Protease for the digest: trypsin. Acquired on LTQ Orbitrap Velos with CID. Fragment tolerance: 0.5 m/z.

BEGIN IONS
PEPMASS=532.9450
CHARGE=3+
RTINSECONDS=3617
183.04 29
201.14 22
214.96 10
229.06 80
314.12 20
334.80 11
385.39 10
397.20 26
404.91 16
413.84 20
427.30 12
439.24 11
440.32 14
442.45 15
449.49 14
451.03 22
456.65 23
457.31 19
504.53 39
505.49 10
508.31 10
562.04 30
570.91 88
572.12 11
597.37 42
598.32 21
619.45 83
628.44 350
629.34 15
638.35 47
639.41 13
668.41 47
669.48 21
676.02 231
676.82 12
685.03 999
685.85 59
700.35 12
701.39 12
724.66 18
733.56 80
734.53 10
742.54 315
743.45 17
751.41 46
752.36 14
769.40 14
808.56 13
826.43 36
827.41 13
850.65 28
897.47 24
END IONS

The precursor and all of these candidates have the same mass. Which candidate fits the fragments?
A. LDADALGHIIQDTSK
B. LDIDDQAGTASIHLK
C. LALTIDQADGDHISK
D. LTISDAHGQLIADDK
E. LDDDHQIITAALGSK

Option B. How many b and y ions does each candidate match? 5 for A, 18 for B, 2 for C, 3 for D and 6 for E.

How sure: confident
Marked peaks: 201.14 is a2, 229.06 is b2, 397.20 is y3, 413.84 is y8++, 570.91 is y11++, 597.37 is y5, 598.32 is y5 isotope, 619.45 is y12-H2O++, 628.44 is y12++, 668.41 is y6, 676.02 is y13-H2O++, 685.03 is y13++, 733.56 is y14-H2O++, 742.54 is y14++, 751.41 is y7-H2O, 752.36 is y7-H2O isotope, 826.43 is y8, 827.41 is y8 isotope, 897.47 is y9